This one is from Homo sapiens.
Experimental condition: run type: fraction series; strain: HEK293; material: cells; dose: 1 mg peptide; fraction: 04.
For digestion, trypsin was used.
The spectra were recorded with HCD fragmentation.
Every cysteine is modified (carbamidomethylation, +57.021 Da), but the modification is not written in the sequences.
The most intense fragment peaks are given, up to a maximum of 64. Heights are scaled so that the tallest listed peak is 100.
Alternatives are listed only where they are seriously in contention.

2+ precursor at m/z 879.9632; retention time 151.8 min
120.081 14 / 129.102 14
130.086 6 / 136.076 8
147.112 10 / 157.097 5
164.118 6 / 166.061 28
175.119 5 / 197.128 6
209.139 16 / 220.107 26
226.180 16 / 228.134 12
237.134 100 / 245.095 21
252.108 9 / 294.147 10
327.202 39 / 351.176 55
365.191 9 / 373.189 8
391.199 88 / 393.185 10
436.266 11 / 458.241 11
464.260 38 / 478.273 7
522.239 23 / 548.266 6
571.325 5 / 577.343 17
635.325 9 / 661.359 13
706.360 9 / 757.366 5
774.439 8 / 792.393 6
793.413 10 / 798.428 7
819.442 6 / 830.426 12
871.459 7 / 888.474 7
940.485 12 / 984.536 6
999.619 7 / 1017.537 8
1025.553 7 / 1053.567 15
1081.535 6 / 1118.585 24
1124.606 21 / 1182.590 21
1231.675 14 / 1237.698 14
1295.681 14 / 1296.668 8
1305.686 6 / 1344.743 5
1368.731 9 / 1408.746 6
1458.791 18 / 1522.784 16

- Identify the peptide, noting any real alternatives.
    VHNLITDFLALMPM[Oxidation]K (confidence 99%)

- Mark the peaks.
  - 120.081: immonium F
- 129.102: y1-H2O
- 130.086: y1-NH3
- 147.112: y1
- 209.139: a2
- 228.134: internal NL
- 237.134: b2
- 245.095: internal PM[Oxidation]
- 252.108: internal HN
- 294.147: y2
- 327.202: y3-CH4SO
- 351.176: b3
- 365.191: internal HNL
- 373.189: y3-H2O
- 391.199: y3
- 436.266: a4
- 458.241: y4-CH4SO
- 464.260: b4
- 478.273: internal HNLI
- 522.239: y4
- 571.325: y5-CH4SO
- 577.343: b5
- 635.325: y5
- 661.359: b6-NH3
- 706.360: y6
- 793.413: b7
- 798.428: y14-CH4SO^2
- 819.442: y7
- 830.426: y14^2
- 871.459: precursor-NH3^2
- 940.485: b8
- 1017.537: y9-CH4SO
- 1053.567: b9
- 1081.535: y9
- 1118.585: y10-CH4SO
- 1124.606: b10
- 1182.590: y10
- 1231.675: y11-CH4SO
- 1237.698: b11
- 1295.681: y11
- 1368.731: b12
- 1408.746: y12
- 1458.791: y13-CH4SO
- 1522.784: y13

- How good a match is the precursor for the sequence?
  Taking 879.9677 as the calculated m/z, the error equals -5.1 ppm.

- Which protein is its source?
  Nuclear pore complex protein Nup205 (NUP205, Q92621), residues 392 to 406.

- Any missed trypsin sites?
  Missed cleavages: none.

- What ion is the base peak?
  That's b2 at m/z 237.134, in other words the first 2 residues (VH), charge 1+.